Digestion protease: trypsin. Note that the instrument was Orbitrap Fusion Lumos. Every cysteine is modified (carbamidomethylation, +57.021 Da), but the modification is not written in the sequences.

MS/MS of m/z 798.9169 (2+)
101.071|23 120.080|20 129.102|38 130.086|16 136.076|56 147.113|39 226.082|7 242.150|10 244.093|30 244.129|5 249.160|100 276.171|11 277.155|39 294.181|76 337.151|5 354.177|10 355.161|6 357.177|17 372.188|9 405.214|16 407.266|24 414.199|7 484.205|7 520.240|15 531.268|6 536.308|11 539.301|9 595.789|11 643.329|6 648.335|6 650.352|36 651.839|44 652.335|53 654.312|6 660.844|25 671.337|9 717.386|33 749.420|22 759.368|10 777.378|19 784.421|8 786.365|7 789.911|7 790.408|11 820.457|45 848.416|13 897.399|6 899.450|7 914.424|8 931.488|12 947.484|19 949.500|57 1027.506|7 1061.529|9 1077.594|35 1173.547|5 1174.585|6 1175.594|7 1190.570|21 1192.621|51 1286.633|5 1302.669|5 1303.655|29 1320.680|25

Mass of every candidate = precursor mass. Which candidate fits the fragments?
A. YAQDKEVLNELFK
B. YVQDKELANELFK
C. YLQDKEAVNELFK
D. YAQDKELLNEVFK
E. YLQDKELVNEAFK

The answer is C, YLQDKEAVNELFK.

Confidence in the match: almost certain, 99%
Marked peaks: immonium Q at 101.07; immonium F at 120.08; y1-H2O at 129.10; y1-NH3 at 130.09; immonium Y at 136.08; y1 at 147.11; int. LQ at 242.15; int. QD at 244.09; int. DK at 244.13; a2 at 249.16; y2-H2O at 276.17; b2 at 277.16; y2 at 294.18; int. LQD at 357.18; int. QDK at 372.19; b3 at 405.21; y3 at 407.27; int. EAVN at 414.20; b4 at 520.24; b9++ at 531.27; y4 at 536.31; y9++ at 539.30; b10++ at 595.79; b11-H2O++ at 643.33; b5 at 648.34; y5 at 650.35; y11-H2O++ at 651.84; b11++ at 652.34; y11++ at 660.84; y12++ at 717.39; y6 at 749.42; b6-H2O at 759.37; b6 at 777.38; prec-H2O++ at 789.91; prec-NH3++ at 790.41; y7 at 820.46; b7 at 848.42; y8-H2O at 931.49; b8 at 947.48; y8 at 949.50; b9 at 1061.53; y9 at 1077.59; b10-NH3 at 1173.55; y10-NH3 at 1175.59; b10 at 1190.57; y10 at 1192.62; b11-NH3 at 1286.63; y11-H2O at 1302.67; b11 at 1303.66; y11 at 1320.68